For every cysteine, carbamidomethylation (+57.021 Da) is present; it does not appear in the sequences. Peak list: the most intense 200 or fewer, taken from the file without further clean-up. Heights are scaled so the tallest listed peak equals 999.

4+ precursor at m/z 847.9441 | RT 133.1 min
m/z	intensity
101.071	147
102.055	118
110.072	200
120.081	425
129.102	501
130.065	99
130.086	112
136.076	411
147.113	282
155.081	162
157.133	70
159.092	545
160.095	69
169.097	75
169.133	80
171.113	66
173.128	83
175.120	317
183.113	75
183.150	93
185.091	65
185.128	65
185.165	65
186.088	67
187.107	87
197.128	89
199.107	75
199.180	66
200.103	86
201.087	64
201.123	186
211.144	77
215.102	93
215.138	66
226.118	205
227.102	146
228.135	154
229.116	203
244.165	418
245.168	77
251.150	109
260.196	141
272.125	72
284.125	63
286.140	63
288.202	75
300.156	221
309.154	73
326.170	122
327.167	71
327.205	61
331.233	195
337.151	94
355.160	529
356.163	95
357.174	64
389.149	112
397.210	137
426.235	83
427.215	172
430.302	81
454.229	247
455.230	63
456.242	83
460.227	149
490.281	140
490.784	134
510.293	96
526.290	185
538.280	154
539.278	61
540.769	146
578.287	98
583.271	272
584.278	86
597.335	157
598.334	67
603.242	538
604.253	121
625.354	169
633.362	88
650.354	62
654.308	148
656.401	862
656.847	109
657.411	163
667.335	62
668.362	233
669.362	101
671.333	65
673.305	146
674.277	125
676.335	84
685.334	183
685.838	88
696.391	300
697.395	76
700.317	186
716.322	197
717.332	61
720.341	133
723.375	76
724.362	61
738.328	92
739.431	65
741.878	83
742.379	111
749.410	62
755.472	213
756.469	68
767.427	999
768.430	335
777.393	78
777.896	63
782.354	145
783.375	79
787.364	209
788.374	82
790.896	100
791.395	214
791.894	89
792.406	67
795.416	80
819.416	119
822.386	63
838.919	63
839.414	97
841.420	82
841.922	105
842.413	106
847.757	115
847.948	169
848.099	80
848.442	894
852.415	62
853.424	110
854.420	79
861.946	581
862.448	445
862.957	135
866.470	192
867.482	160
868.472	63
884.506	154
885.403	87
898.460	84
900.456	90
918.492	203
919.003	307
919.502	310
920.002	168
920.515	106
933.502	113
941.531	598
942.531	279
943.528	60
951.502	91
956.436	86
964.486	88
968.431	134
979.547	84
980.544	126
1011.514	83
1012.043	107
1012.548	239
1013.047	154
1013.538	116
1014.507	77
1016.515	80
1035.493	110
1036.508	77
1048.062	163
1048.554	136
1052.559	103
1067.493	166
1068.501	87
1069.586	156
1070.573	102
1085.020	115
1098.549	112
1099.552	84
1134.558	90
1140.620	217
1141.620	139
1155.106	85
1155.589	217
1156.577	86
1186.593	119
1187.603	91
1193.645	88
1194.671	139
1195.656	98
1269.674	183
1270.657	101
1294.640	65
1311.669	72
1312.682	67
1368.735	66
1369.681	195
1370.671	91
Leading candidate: VPTLDVAAPSM[Oxidation]GVDLALPGAEVEAQGEVPEVALK
How sure: 0.99
Mods: oxidation on M11 | Chemical formula: C149H246N36O51S | Monoisotopic mass: 3387.7483 Da | Share of listed intensity explained: 42% | Species: Mus musculus | Order not shown by the fragments: V1-P2, T3-D5, P9-S10, G12-D14, L15-A16, P18-E21, P29-E30
Marked peaks: 101.071 is imm Q, 102.055 is imm E, 129.102 is y1-H2O, 130.086 is y1-NH3, 147.113 is y1, 169.133 is a2, 197.128 is b2, 226.118 is internal PGA, 260.196 is y2, 272.125 is internal GVD, 286.140 is internal DVA, 300.156 is internal DLA, 326.170 is internal EVP, 327.167 is internal AAPS, 331.233 is y3, 355.160 is internal PGAE, 356.163 is internal PGAE iso1, 357.174 is internal DVAA, 389.149 is internal PSM[Oxidation]G, 397.210 is internal PEVA, 427.215 is internal PTLD, 430.302 is y4, 454.229 is internal PGAEV, 455.230 is internal PGAEV iso1, 510.293 is internal PEVAL, 526.290 is b5, 583.271 is internal PGAEVE, 584.278 is internal PGAEVE iso1, 603.242 is internal PSM[Oxidation]GVD, 625.354 is b6, 656.401 is y6, 696.391 is b7, 697.395 is b7 iso1, 739.431 is a8, 749.410 is b8-H2O, 755.472 is y7, 756.469 is y7 iso1, 767.427 is b8, 768.430 is b8 iso1, 847.948 is p++++, 853.424 is y17-NH3++, 861.946 is y17++, 862.448 is y17++ iso1, 862.957 is y17++ iso2, 884.506 is y8, 918.492 is y18++, 933.502 is b10-H2O, 941.531 is y9, 942.531 is y9 iso1, 943.528 is y9 iso2, 951.502 is b10, 1052.559 is y10-NH3, 1069.586 is y10, 1098.549 is b11, 1099.552 is b11 iso1, 1140.620 is y11, 1141.620 is y11 iso1, 1269.674 is y12, 1311.669 is y26++, 1368.735 is y13, 1369.681 is b14

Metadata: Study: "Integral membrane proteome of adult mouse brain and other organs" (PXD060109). Source species: Mus musculus. Digestion: trypsin.